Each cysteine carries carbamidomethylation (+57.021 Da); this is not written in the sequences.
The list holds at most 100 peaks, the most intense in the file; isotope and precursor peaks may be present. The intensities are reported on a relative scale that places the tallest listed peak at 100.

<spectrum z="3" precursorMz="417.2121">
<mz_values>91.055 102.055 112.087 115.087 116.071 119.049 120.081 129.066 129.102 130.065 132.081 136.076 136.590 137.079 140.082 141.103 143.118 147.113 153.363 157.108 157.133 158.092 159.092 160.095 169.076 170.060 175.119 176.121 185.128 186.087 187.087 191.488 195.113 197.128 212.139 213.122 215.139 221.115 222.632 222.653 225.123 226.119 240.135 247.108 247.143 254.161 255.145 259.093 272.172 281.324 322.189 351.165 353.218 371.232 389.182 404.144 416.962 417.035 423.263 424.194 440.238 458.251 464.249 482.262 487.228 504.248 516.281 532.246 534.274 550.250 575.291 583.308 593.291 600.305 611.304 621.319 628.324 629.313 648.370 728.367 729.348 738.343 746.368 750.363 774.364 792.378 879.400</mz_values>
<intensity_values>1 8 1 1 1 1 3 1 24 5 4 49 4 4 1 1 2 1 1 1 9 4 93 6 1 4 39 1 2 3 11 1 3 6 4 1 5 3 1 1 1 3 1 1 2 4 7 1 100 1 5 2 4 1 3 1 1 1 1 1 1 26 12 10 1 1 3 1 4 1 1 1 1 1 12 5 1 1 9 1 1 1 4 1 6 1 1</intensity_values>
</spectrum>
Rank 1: ELKEEYWPR
How sure: firm
Molecular formula: C58H84N14O17
Monoisotopic mass: 1248.6139 Da
Precursor error: +0.5 ppm
Protein: CS domain-containing protein (BJF96_g276, A0A2J8CMA8)
Residues the ladder does not order: E1-L2
Fragment matches: 175.119 -> y1 | 272.172 -> y2 | 136.590 -> y2^2 | 458.251 -> y3 | 621.319 -> y4 | 750.363 -> y5 | 879.400 -> y6 | 504.248 -> y7^2 | 371.232 -> b3 | 629.313 -> b5 | 792.378 -> b6 | 157.108 -> y1-18 | 158.092 -> y1-17 | 254.161 -> y2-18 | 255.145 -> y2-17 | 440.238 -> y3-18 | 221.115 -> y3-17^2 | 225.123 -> b2-18 | 353.218 -> b3-18 | 482.262 -> b4-18 | 611.304 -> b5-18 | 774.364 -> b6-18 | 102.055 -> a1 | 215.139 -> a2 | 259.093 -> int. EE | 550.250 -> int. KEEY | 112.087 -> R-17 immonium | 136.076 -> Y immonium | 159.092 -> W immonium | 137.079 -> Y immonium M+1 | 160.095 -> W immonium M+1 | 176.121 -> y1 M+1

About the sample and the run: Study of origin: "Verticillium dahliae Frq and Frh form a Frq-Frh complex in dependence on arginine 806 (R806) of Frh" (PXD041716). Sample source (organism): Verticillium dahliae JR2. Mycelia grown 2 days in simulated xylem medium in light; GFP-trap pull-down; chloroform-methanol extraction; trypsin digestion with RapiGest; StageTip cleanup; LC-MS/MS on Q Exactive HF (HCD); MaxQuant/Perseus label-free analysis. Sample details: strain: JR2; material: mycelium; medium: simulated xylem medium; time: 2 days; extract: GFP pull-down eluate. Digested with trypsin. These spectra were measured on Q Exactive HF. Processing: isotope clusters collapsed and converted to charge 1; other peaks left as measured.